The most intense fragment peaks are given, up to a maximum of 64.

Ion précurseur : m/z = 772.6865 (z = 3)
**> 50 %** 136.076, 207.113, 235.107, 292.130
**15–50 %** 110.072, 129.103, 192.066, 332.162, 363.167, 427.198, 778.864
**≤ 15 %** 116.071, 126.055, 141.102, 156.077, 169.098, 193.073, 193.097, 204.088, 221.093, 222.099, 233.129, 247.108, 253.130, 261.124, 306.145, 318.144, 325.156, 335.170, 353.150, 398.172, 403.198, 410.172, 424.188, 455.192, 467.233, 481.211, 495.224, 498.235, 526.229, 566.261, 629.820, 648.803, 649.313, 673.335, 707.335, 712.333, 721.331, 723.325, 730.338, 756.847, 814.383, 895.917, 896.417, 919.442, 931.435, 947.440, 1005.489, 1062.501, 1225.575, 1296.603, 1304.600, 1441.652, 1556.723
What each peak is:
  110.072 imm(H)
  116.071 y1
  136.076 imm(Y)
  141.102 int(AP-CO)
  169.098 int(AP)
  193.097 int(GY-CO)
  207.113 a2
  221.093 int(GY)
  233.129 int(PY-CO)
  235.107 b2
  253.130 y2
  261.124 int(PY)
  292.130 b3
  306.145 int(AYA)
  332.162 int(YAP)
  353.150 y6-H2O++
  363.167 int(AGYA)
  398.172 int(YAY)
  403.198 int(AYAP)
  427.198 a4
  455.192 b4
  495.224 int(YAPY)
  498.235 a5
  526.229 b5
  648.803 y12++
  721.331 y13-H2O++
  730.338 y13++
  778.864 y14++
  814.383 y15++
  895.917 y16++
  896.417 y16++ 13C
  931.435 y17++
  1005.489 y9
  1062.501 y10
  1225.575 y11
  1296.603 y12
  1441.652 y13-H2O
  1556.723 y14
Potential peptides:
#1 YAGYAYAPYAYGGPKYYGSHP: very strong, 99%
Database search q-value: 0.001; Observed mass: 2315.038 Da; Residues whose order the peaks leave open: Y1-A2, G13-S19

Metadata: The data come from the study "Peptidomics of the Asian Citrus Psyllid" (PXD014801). Species sampled: Diaphorina citri. The study develops methods to extract endogenous peptides from the Asian citrus psyllid, the insect vector of the bacteria causing Huanglongbing, and describes its native peptidome with a focus on candidate neuropeptides. Phenol, chloroform/methanol and TCA/acetone extraction methods were compared. Enzyme field: none; sample not digested. Acquired on Orbitrap Fusion Lumos.